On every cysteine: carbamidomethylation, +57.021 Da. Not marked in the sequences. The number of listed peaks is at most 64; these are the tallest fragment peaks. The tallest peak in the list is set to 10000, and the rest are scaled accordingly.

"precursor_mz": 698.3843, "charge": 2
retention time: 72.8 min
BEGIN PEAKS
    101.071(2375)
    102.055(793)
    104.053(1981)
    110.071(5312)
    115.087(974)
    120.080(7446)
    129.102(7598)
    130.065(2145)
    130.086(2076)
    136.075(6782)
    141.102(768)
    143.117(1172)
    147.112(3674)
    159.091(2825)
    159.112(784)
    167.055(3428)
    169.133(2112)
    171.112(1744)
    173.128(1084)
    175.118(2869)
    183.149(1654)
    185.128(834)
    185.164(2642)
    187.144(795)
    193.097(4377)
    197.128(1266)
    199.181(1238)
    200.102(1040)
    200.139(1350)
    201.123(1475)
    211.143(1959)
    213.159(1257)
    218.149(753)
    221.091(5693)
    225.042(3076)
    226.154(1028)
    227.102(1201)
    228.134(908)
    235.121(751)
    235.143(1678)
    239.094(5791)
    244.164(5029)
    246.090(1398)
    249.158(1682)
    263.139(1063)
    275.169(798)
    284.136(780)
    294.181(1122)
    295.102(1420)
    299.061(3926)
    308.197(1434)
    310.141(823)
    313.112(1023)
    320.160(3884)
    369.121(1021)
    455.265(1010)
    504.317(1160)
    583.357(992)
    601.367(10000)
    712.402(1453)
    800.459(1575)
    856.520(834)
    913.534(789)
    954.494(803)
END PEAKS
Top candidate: GYVYIAQPPLFK
Reliability: very high
Mods: none
Elemental formula: C70H102N14O16
Theoretical neutral mass: 1394.7598 Da
Precursor mass error: -4.1 ppm
Intensity explained: 44%
Bonds covered: 8 of 11
Protein match: DNA gyrase subunit B (gyrB, A0A0K2G792)
Residues: 543-554
Organism: Nitrospira moscoviensis
Precursor neutral mass: 1394.754 Da
Residues the ladder does not order: G1-Y2, A6-Q7, P9-L10
Fragment assignments:
y5	601.367
y1-H2O	129.102
F immonium	120.080
Y immonium	136.075
b2	221.091
a2	193.097
b3	320.160
y1	147.112
Q immonium	101.071
y1-NH3	130.086
y7	800.459
y6-NH3	712.402
int(PPL)	308.197
y4	504.317
y2	294.181
int(PPLF)	455.265
y8	913.534

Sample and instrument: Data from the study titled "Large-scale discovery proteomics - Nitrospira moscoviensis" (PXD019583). Derived from Nitrospira moscoviensis. The protein sample was treated with trypsin for digestion. Acquired on Q Exactive.